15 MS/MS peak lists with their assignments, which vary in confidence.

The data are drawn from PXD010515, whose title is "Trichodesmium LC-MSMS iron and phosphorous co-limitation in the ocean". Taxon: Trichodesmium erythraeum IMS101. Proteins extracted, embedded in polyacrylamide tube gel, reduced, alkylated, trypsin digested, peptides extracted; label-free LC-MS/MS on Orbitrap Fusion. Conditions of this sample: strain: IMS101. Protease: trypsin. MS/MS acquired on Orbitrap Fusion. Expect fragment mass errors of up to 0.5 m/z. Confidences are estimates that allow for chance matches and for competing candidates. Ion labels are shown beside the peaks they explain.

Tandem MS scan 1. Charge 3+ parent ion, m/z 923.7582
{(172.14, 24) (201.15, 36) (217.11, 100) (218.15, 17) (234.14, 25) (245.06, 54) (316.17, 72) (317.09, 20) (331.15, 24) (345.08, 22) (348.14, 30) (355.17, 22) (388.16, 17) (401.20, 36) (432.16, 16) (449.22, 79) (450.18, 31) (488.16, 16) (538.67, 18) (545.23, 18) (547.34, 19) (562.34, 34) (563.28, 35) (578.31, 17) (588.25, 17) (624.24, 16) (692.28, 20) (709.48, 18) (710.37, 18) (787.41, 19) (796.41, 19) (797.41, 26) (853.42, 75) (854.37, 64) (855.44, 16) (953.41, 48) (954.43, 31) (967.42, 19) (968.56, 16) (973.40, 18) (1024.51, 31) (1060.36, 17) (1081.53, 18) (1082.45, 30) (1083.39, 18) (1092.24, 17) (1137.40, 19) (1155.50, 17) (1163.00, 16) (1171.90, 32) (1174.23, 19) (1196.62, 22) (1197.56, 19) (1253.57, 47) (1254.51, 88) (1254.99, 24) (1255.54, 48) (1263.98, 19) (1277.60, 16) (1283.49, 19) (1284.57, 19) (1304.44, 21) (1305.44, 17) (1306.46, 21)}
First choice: no confident match

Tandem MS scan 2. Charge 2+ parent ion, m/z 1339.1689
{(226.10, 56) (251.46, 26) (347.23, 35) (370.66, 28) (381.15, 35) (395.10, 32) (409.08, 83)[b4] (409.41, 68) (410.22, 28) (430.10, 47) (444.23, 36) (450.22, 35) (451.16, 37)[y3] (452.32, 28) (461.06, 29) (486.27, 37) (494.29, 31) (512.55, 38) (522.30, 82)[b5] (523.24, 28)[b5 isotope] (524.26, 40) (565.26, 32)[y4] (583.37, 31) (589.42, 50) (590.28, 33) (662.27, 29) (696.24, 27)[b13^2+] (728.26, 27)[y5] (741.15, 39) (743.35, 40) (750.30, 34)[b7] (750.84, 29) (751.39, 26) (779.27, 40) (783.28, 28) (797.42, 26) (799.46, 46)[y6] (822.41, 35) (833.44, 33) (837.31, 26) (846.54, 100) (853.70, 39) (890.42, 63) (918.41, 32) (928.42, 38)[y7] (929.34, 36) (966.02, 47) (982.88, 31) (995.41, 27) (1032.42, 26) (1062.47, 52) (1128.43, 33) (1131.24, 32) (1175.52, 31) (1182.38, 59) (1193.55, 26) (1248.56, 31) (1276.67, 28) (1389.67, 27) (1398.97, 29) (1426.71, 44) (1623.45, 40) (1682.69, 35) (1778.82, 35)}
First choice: N(+0.98)GVHIIDLVQTAQLMDEAYNYIR
Match confidence: about even

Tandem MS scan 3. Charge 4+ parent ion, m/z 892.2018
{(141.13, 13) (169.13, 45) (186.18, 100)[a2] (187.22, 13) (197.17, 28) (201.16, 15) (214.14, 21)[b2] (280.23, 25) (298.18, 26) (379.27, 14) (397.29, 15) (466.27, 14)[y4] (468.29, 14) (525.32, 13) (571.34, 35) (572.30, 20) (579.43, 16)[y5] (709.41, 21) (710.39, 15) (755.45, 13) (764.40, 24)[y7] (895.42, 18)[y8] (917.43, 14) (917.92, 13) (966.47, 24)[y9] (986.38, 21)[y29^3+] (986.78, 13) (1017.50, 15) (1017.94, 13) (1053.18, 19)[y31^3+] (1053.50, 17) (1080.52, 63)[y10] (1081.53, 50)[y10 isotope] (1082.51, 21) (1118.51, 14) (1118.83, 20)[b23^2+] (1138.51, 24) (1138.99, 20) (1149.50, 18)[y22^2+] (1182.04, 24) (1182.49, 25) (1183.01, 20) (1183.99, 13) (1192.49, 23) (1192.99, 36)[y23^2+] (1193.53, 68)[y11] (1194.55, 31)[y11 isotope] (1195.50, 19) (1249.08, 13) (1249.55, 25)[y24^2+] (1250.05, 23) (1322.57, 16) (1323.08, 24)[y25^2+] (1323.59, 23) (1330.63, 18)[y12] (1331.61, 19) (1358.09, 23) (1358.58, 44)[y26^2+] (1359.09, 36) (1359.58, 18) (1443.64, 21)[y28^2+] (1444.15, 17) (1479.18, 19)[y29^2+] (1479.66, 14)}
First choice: NVPVTVAGIAFLSGGQSIEQSSAHLNAMNALFGSR with a sodium ion in place of a proton (+21.982 Da); the site is not settled
Match confidence: highly likely

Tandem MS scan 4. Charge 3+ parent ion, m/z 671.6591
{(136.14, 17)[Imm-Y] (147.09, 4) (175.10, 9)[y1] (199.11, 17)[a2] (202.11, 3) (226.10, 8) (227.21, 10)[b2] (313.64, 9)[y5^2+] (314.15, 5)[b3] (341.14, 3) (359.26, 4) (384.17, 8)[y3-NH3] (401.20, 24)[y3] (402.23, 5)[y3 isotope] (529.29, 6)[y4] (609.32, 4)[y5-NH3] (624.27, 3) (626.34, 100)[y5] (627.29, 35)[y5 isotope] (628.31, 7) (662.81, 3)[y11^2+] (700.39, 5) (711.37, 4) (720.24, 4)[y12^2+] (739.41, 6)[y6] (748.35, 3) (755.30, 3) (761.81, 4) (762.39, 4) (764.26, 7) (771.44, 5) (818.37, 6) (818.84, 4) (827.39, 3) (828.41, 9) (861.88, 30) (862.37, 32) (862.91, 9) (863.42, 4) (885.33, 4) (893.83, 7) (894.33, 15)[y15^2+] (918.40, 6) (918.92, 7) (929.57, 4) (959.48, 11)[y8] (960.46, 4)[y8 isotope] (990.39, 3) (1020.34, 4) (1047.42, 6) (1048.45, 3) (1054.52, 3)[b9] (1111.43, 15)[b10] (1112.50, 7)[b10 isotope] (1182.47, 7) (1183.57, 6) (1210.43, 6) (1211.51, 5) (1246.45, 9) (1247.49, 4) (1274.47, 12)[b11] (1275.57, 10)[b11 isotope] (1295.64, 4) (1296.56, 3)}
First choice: ILSLM(+15.99)DEVDGYIPQPER with a sodium ion in place of a proton (+21.982 Da) (unlocalised)
Match confidence: highly likely

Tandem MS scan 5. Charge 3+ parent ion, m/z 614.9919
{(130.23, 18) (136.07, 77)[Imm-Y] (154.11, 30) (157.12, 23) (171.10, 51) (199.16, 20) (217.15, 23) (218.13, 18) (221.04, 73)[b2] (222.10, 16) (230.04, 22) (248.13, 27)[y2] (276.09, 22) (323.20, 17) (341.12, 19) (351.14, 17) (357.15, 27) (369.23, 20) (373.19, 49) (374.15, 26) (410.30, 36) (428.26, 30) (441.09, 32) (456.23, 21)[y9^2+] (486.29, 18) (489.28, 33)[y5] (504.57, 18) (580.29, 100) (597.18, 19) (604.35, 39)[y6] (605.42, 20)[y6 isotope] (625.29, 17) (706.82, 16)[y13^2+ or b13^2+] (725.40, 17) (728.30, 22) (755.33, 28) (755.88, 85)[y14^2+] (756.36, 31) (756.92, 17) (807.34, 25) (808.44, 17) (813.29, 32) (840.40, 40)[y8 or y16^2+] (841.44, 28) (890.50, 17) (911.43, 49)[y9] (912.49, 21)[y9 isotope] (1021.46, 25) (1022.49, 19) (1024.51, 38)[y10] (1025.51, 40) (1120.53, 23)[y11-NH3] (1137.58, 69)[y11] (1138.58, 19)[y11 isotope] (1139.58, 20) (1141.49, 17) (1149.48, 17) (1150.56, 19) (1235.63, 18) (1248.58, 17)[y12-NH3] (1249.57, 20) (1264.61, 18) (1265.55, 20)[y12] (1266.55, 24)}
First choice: YGLPFQLLADVDGAITK, carrying a sodium ion in place of a proton (+21.982 Da) at an undetermined site
Match confidence: highly likely

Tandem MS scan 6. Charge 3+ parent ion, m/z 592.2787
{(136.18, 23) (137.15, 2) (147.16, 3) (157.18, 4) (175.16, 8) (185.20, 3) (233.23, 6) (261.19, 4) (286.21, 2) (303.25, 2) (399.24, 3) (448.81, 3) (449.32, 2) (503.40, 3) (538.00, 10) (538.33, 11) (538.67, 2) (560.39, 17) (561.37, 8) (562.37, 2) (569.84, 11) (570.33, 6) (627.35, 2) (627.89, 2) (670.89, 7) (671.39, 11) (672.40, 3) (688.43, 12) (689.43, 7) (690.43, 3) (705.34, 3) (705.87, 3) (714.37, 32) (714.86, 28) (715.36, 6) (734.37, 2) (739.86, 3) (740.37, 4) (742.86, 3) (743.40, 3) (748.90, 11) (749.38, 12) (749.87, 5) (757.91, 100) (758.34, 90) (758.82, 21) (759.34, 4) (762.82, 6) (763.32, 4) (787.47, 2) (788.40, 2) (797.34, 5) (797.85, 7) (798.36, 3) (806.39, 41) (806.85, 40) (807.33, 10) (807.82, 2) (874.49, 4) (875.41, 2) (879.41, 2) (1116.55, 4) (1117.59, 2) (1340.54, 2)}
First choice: no reliable match

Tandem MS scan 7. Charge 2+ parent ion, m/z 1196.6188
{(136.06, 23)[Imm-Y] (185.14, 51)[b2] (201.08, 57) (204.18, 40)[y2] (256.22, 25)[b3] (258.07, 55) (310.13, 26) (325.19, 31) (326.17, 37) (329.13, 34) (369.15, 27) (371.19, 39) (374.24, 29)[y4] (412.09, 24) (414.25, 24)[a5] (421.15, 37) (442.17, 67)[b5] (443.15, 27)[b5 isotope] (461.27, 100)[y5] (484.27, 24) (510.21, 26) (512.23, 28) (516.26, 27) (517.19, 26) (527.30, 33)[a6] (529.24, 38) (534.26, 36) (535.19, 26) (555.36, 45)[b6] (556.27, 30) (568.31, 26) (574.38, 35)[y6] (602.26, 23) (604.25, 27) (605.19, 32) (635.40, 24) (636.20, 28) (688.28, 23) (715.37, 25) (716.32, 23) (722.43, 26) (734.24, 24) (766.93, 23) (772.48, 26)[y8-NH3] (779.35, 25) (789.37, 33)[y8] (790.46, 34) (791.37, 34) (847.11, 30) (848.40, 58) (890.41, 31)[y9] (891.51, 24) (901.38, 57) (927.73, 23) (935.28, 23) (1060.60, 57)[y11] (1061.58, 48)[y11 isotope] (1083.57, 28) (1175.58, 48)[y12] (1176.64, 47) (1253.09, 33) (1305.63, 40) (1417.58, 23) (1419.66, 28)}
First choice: AIAEGIYEQLEN(+0.98)GITNTLSGLGK
Match confidence: highly likely

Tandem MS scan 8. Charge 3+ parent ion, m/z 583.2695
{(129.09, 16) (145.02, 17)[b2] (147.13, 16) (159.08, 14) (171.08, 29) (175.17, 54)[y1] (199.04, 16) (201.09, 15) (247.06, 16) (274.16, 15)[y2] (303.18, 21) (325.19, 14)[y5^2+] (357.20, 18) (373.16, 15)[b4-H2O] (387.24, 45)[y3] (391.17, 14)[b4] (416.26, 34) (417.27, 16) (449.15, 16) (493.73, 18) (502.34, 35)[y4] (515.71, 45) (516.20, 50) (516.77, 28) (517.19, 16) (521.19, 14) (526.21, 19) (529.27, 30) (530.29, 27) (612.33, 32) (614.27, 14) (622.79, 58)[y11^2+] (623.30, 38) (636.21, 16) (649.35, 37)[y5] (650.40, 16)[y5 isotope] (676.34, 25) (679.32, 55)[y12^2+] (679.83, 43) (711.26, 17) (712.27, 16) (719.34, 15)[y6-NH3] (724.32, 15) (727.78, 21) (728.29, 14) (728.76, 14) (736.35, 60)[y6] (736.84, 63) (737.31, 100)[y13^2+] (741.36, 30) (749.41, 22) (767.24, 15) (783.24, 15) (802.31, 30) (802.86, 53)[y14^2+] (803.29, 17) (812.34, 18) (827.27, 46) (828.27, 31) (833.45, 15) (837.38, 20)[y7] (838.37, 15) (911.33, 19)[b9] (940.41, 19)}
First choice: GSMDLGVNDTSFDLVR and a sodium ion in place of a proton (+21.982 Da), position not fixed by the fragments
Match confidence: highly likely

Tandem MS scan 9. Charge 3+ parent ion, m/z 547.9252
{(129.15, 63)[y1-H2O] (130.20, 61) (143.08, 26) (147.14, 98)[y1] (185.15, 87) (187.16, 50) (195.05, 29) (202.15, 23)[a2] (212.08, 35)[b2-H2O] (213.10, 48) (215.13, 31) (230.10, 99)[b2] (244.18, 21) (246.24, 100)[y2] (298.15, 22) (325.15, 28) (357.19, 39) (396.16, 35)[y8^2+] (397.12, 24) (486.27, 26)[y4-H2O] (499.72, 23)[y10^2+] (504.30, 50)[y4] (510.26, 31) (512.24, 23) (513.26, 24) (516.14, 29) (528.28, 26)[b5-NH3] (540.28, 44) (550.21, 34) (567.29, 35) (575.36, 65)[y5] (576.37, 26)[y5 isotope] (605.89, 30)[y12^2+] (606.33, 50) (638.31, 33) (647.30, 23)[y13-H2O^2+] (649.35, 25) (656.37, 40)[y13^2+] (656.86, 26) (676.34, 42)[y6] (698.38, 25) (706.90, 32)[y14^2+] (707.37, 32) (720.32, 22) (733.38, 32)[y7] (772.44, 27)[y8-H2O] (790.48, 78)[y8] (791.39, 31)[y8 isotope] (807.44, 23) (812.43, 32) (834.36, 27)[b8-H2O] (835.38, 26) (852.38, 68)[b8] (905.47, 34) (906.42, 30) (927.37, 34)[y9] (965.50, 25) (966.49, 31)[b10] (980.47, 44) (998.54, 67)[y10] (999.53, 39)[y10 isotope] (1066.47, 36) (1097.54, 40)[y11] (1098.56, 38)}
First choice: DNTTIVADGGTAEEVK and a sodium ion in place of a proton (+21.982 Da), position not fixed by the fragments
Match confidence: highly likely

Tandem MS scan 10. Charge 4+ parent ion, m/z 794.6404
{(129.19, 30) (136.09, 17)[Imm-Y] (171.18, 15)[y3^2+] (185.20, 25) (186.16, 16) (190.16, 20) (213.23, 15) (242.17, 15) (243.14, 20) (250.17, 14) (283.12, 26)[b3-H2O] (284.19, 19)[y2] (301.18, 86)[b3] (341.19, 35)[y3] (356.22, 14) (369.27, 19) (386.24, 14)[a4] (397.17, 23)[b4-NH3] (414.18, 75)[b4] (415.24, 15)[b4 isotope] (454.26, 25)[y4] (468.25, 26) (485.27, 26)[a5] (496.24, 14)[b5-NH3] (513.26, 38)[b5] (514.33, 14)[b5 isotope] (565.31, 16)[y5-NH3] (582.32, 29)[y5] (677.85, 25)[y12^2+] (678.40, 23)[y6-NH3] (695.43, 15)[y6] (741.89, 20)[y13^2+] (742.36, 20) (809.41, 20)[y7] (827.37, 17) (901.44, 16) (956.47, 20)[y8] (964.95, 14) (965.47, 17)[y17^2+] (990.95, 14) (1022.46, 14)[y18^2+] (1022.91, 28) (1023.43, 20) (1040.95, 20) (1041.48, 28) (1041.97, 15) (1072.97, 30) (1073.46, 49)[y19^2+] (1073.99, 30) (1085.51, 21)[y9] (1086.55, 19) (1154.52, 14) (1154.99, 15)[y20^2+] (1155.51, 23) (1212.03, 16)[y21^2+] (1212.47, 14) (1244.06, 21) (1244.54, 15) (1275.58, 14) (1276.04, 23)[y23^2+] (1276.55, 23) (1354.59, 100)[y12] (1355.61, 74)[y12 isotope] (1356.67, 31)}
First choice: N(+0.98)GQLVIGANYTDEM(+15.99)GLKPGDEFNIQLGHK
Match confidence: more likely than not
Next best: NGQ(+0.98)LVIGANYTDEM(+15.99)GLKPGDEFNIQLGHK (less likely)
Same sequence; the site is what is uncertain.

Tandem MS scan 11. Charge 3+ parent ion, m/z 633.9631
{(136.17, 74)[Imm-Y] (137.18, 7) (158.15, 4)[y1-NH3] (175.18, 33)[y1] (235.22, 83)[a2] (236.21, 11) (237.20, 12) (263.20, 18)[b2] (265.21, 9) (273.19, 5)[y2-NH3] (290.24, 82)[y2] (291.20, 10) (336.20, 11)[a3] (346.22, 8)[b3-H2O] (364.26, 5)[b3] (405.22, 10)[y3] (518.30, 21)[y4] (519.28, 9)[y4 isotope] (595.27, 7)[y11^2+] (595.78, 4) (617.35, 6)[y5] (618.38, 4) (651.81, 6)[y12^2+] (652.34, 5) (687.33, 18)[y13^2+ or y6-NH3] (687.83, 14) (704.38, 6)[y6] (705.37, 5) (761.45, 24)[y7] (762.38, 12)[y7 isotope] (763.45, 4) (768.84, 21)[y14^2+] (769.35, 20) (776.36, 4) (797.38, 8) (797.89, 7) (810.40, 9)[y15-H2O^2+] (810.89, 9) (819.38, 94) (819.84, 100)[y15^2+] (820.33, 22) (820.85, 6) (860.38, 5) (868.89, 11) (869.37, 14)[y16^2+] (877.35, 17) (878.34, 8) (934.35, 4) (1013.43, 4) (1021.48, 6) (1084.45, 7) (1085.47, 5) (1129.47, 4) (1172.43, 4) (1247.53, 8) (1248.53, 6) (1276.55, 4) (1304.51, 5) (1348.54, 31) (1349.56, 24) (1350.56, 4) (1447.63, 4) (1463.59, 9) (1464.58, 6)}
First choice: YVTYAIFSGDGSVLDDR + a sodium ion in place of a proton (+21.982 Da) (site open)
Match confidence: highly likely

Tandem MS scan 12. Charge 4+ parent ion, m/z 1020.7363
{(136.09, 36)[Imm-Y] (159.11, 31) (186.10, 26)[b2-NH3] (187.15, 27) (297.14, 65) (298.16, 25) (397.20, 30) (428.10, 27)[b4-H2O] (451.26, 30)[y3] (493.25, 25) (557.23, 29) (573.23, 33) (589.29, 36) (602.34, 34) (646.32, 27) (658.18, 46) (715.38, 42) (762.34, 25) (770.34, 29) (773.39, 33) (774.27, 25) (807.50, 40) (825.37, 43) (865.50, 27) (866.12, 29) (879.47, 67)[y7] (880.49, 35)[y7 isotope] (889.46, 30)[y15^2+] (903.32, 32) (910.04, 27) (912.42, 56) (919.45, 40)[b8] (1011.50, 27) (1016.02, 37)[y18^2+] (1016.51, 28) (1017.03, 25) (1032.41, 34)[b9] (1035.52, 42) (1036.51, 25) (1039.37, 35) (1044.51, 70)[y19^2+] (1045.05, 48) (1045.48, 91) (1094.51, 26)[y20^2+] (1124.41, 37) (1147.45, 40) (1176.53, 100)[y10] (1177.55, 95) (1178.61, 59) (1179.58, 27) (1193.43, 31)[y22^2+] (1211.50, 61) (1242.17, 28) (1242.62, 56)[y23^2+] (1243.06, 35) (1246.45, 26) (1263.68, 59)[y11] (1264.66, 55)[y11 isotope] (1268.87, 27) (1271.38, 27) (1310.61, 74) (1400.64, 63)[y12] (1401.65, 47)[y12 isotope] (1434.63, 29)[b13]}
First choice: SN(+0.98)NETLMQLTDADYPAQVGPGVYDVHSPSIPTTEYLR
Match confidence: about even
Next best: SNN(+0.98)ETLMQLTDADYPAQVGPGVYDVHSPSIPTTEYLR (less likely)
Same sequence; the site is what is uncertain.

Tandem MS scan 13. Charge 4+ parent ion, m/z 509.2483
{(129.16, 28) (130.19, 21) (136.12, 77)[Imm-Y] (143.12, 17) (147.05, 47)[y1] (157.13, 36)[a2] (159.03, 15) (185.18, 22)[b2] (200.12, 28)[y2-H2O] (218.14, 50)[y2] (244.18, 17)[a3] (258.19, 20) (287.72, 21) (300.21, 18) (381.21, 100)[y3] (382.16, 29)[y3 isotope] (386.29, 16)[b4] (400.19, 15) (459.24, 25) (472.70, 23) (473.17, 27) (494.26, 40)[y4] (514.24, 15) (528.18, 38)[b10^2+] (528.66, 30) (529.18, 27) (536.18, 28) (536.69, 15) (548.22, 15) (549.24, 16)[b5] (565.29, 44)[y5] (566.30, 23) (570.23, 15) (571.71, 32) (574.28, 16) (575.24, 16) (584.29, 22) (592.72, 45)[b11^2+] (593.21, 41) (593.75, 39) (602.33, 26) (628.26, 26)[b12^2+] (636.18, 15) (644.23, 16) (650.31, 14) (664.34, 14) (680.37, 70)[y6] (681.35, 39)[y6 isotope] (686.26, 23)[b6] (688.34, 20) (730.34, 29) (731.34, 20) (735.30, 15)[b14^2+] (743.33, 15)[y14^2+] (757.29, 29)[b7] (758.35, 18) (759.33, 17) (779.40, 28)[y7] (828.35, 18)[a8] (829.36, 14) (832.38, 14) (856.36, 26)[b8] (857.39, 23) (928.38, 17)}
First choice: LASNYDAVAQEAVDAIYAK, carrying a sodium ion in place of a proton (+21.982 Da) at an undetermined site
Match confidence: highly likely

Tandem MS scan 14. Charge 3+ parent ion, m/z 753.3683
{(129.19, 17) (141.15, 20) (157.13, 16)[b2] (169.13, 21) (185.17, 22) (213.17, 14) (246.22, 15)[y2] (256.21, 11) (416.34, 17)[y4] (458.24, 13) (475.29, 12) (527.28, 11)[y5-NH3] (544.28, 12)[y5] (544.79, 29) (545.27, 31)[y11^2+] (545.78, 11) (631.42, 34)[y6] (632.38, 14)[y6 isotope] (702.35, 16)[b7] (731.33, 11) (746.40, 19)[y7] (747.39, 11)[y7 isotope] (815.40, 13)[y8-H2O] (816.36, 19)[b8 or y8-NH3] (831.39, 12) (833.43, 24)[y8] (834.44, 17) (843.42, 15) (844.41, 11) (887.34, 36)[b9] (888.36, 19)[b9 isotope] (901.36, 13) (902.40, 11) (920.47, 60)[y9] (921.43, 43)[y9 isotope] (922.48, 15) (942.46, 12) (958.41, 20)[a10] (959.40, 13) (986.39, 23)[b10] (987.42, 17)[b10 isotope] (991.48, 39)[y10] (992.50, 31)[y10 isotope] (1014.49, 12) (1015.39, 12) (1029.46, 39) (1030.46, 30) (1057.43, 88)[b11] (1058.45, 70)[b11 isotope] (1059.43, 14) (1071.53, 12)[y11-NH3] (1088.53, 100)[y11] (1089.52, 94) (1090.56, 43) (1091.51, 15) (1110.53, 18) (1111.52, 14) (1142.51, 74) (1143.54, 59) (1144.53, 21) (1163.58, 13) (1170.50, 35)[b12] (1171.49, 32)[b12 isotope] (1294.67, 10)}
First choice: GVTSGYDNAVALPASSDSQGLVK, carrying a sodium ion in place of a proton (+21.982 Da) at an undetermined site
Match confidence: highly likely

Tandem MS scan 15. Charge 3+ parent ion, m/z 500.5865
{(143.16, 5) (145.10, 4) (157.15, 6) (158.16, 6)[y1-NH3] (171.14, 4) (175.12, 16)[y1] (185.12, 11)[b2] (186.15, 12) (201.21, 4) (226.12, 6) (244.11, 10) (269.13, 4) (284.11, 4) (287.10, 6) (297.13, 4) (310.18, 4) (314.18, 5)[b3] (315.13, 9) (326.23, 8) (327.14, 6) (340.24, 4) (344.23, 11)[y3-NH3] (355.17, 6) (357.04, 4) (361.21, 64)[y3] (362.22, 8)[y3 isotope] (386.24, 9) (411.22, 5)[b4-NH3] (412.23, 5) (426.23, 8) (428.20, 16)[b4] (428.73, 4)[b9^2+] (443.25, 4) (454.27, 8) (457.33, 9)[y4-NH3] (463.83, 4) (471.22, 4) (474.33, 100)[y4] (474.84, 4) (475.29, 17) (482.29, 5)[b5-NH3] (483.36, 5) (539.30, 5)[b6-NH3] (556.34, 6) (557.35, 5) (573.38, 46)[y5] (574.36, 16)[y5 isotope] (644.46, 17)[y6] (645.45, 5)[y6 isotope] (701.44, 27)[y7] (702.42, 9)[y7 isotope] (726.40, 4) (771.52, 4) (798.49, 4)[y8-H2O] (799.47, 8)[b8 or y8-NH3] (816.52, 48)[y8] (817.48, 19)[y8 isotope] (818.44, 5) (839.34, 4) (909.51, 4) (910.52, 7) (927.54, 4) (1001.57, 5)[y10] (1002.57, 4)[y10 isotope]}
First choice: IAENAGQN(+0.98)GAVIGER
Match confidence: highly likely